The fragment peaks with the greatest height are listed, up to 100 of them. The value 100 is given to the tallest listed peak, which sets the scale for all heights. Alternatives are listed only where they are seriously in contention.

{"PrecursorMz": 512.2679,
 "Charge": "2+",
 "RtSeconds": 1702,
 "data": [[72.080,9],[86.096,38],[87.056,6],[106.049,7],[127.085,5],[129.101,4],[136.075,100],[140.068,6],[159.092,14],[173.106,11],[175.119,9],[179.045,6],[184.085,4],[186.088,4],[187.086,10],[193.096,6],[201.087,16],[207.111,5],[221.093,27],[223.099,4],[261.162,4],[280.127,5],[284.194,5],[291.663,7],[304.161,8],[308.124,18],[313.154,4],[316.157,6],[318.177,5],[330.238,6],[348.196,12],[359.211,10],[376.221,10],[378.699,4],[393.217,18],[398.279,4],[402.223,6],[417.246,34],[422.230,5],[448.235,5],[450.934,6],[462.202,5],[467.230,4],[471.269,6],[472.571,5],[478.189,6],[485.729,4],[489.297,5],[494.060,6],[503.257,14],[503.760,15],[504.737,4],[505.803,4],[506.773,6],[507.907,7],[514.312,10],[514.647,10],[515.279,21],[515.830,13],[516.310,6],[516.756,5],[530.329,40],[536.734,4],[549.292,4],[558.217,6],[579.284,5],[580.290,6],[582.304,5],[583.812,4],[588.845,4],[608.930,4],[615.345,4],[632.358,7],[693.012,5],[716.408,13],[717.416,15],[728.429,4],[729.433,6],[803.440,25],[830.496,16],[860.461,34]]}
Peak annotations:
86.10,imm(L/I)
136.08,imm(Y)
159.09,imm(W)
175.12,y(1)
193.10,a(2)
221.09,b(2)
280.13,a(3)
304.16,y(2)
308.12,b(3)
393.22,y(6)-H2O++
402.22,y(6)++
417.25,y(3)
503.26,parent-H2O++
503.76,parent-H2O++ isotope
530.33,y(4)
716.41,y(5)
803.44,y(6)
860.46,y(7)
Top hit: YGSWLLER 90%
PTMs: none
Monoisotopic mass: 1022.5185 Da
Error: +2.7 ppm
Explained intensity: 50%
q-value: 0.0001
Protein: Transketolase domain protein (tkt2, G4T2S3)
Position in protein: 584-591
Organism: Methylotuvimicrobium alcaliphilum
Residues the ladder does not order: none

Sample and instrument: organism=Methylotuvimicrobium alcaliphilum 20Z. Batch cultures in 10 ml Pi medium (3% NaCl) under methane:air at 30°C; cells harvested at 24 and 48 h, stored at −80°C; whole-proteome digestion and LC-MS/MS per published protocol; label-free NSAF quantification. Proteins were proteolysed with trypsin. Data acquired on 6550 iFunnel Q-TOF LC/MS.